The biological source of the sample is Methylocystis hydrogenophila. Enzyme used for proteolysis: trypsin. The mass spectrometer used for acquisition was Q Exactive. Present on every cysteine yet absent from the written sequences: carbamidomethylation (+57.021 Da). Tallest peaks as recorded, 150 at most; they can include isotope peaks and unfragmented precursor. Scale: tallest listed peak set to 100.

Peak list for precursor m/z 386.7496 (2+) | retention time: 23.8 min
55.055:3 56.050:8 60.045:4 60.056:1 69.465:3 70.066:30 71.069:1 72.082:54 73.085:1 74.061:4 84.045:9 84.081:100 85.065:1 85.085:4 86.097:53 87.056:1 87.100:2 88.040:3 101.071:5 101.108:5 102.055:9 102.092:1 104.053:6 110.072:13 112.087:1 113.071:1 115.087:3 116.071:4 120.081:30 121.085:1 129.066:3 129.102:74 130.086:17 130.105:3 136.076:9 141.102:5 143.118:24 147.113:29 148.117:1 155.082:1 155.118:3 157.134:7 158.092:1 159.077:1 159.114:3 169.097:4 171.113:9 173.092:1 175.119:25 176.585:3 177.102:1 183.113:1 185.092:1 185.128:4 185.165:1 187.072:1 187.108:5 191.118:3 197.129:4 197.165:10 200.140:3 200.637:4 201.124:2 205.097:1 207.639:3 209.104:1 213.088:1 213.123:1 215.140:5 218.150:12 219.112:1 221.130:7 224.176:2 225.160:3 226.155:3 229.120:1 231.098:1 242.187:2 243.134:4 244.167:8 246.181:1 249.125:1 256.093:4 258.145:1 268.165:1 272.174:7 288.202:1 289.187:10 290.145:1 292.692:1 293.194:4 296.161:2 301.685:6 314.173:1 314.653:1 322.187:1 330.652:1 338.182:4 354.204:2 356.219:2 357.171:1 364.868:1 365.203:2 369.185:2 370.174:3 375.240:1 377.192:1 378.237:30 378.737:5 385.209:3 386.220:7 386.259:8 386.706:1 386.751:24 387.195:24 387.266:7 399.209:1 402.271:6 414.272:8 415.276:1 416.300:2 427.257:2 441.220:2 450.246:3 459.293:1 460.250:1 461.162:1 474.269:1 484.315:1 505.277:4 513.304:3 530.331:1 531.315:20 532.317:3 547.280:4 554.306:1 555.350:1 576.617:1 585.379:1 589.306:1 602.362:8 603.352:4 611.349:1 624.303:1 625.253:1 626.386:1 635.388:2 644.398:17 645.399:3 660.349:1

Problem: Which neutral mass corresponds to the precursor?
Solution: Evaluating 2 × (m/z − 1.00728) gives 771.485 Da.

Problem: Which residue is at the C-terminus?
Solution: Lysine (K)

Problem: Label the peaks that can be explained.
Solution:
y1 147.113
y2 218.150
y3 289.187
y4 402.271
y5 531.315
y6 644.398
b2 242.187
b4 484.315
b5 555.350
b6 626.386
y1-H2O 129.102
y1-NH3 130.086
y2-H2O 200.140
y2-NH3 201.124
y5-H2O 513.304
b2-H2O 224.176
b2-NH3 225.160
b3-NH3 354.204
a1 101.108
p-NH3(2+) 378.237
p(2+) 386.751
int(EIA-H2O) 296.161
int(EIA) 314.173
int(IEI) 356.219
int(EIAA) 385.209
int(IEIA) 427.257
imm E-H2O 84.045
imm K-NH3 84.081
imm L/I 86.097
imm E 102.055
imm K-NH3 13C 85.085
imm L/I 13C 87.100
y1-H2O 13C 130.105
y1 13C 148.117
p-NH3(2+) 13C 378.737
y5 13C 532.317
y6 13C 645.399

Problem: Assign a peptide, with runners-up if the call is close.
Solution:
  KIEIAAK (confidence 99%)

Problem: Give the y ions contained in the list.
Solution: y1, y2, y3, y4, y5 and y6.

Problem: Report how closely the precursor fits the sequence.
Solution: That is an error of -1.0 ppm, since the calculated m/z is 386.7500.

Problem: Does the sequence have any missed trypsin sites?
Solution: Missed cleavage count: 1; located after K1.